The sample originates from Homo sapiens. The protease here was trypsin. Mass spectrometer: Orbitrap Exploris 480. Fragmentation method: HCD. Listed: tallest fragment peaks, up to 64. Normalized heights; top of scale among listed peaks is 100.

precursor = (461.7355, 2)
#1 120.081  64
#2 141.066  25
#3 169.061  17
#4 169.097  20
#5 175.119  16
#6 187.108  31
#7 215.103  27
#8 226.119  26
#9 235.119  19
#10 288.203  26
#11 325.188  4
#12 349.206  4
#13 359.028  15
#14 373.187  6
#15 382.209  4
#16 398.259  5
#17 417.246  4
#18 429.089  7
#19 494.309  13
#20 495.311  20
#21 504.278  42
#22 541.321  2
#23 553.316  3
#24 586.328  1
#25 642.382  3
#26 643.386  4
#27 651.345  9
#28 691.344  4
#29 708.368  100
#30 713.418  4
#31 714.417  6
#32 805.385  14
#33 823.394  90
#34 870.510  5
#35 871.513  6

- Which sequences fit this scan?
  VDGFSELR (confident, 99%)

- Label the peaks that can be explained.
  708.37 (y6), 823.39 (y7), 120.08 (imm F), 504.28 (y4), 187.11 (a2), 215.10 (b2), 288.20 (y2), 175.12 (y1), 805.39 (y7-18), 651.35 (y5), 417.25 (y3), 691.34 (y6-17)

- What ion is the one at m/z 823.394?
  m/z 823.394 is y7: the last 7 residues (DGFSELR), charge 1+.

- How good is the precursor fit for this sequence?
  theoretical_mz=461.7351; error=+0.9 ppm.

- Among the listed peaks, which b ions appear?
  b2.

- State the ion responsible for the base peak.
  The ion y6 accounts for m/z 708.368: the last 6 residues (GFSELR), charge 1+.